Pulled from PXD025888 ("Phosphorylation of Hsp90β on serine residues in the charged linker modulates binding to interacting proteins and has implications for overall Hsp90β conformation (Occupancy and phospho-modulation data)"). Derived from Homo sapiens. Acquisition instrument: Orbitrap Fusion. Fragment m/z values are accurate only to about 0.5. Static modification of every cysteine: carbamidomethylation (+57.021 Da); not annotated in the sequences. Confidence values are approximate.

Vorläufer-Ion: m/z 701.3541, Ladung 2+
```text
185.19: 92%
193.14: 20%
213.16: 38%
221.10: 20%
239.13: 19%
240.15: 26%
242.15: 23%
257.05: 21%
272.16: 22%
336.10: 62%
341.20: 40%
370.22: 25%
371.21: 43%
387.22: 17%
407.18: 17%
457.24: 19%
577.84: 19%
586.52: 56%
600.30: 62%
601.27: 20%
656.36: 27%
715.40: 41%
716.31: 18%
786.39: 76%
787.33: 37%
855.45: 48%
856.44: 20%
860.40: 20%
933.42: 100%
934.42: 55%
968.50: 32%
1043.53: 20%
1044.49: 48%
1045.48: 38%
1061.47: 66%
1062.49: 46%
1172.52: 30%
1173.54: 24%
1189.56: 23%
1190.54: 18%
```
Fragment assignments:
272.16  y2
371.21  y3
600.30  y5
715.40  y6
786.39  y7
933.42  y8
1061.47  y9
1189.56  y10
213.16  b2
341.20  b3
1043.53  y9-H2O
185.19  a2 or y1
601.27  y5 isotope
716.31  y6 isotope
787.33  y7 isotope
934.42  y8 isotope
1062.49  y9 isotope
1190.54  y10 isotope
Proposed peptide: VLQQFADNDVSR[Label:13C(6)15N(4)] (prob. 99%)
Organism: Homo sapiens | Residues whose order the peaks leave open: V1-L2, N8-D9, S11-R12